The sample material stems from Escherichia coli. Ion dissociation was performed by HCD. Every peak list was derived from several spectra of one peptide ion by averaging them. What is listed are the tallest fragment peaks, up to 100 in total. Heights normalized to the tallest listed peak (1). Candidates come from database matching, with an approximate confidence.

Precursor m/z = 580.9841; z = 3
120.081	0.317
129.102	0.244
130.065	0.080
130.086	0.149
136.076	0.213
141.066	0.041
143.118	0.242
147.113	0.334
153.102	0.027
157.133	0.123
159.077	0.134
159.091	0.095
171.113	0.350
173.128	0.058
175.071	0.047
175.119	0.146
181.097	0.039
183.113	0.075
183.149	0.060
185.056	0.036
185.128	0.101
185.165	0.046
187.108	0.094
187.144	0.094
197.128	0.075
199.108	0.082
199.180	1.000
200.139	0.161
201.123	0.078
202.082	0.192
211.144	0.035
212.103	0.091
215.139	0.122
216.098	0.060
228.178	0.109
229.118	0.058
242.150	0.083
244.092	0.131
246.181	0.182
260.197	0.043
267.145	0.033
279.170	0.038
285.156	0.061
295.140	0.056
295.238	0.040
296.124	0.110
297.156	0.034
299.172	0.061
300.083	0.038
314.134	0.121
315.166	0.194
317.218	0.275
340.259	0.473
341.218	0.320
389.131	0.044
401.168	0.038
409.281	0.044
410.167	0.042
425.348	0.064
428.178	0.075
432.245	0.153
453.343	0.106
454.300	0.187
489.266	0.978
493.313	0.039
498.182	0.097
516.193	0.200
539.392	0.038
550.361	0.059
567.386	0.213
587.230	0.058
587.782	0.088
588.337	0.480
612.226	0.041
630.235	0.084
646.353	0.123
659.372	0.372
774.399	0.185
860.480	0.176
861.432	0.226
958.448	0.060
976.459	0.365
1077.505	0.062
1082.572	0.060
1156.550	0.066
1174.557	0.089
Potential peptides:
1. ILLINPTDSDAVGN[Deamidated]AVK (confidence 99%)
Mods: deamidation on N14; Formula: C76H129N19O27; Share of listed intensity explained: 68%; Residues whose order the peaks leave open: none
What each peak is:
| m/z | ion |
|---|---|
| 129.102 | y1-H2O |
| 130.086 | y1-NH3 |
| 143.118 | int(AV-CO) |
| 147.113 | y1 |
| 171.113 | int(AV) |
| 181.097 | int(PT-H2O) |
| 199.108 | int(PT) |
| 199.180 | a2 |
| 212.103 | int(NP) |
| 244.092 | int(GN[Deamidated]A) |
| 246.181 | y2 |
| 296.124 | int(PTD-H2O) |
| 314.134 | int(PTD) |
| 317.218 | y3 |
| 340.259 | b3 |
| 341.218 | int(LIN) |
| 389.131 | int(DSDA) |
| 401.168 | int(PTDS) |
| 425.348 | a4 |
| 428.178 | int(NPTD) |
| 432.245 | y4 |
| 453.343 | b4 |
| 454.300 | int(LLIN) |
| 489.266 | y5 |
| 516.193 | int(PTDSD) |
| 539.392 | a5 |
| 550.361 | b5-NH3 |
| 567.386 | b5 |
| 587.230 | int(PTDSDA) |
| 587.782 | y12++ |
| 588.337 | y6 |
| 659.372 | y7 |
| 774.399 | y8 |
| 861.432 | y9 |
| 958.448 | y10-H2O |
| 976.459 | y10 |
| 1077.505 | y11 |
| 1082.572 | b10 |
| 1156.550 | y12-H2O |
| 1174.557 | y12 |